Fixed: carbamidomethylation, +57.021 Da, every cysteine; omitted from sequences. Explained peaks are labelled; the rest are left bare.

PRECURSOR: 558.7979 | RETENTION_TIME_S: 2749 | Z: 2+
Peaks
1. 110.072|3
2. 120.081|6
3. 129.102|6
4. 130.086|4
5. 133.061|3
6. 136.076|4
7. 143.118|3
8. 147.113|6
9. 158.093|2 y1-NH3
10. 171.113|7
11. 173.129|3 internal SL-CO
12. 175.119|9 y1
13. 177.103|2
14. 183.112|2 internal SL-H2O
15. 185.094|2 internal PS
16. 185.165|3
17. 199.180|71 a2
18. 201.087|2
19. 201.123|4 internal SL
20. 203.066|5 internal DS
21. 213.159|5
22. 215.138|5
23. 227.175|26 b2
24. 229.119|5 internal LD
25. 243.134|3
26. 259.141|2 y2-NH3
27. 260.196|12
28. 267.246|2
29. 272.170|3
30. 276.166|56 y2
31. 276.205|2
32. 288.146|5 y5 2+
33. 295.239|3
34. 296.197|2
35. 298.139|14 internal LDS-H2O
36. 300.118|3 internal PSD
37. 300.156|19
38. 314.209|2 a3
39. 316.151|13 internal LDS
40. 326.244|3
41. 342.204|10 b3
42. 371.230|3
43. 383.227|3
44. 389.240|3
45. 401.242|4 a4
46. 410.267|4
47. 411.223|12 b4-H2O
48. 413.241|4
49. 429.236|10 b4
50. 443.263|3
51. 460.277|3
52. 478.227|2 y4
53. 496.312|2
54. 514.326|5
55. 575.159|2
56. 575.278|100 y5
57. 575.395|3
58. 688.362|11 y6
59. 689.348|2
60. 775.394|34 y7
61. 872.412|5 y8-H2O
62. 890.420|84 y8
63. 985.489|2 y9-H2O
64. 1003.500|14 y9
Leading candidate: LLDSLPSDTR
Confidence: near certain, 99%
PTMs: none; Theoretical neutral mass: 1115.5823 Da; Mass error: -0.9 ppm; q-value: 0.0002; Source protein: Plasma protease C1 inhibitor (SERPING1, P05155); Location: 277-286; Taxon: Homo sapiens; Measured neutral mass: 1115.581 Da; Order taken from the database: S7-D8

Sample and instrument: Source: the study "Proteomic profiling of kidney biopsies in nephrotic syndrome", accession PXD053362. Material from Homo sapiens was analysed. Recorded for this sample: material: laser-microdissected kidney biopsy tissue (FFPE); clinical group: idiopathic nephrotic syndrome. Enzyme used for proteolysis: trypsin. MS/MS on Orbitrap Exploris 480, fragmentation by HCD.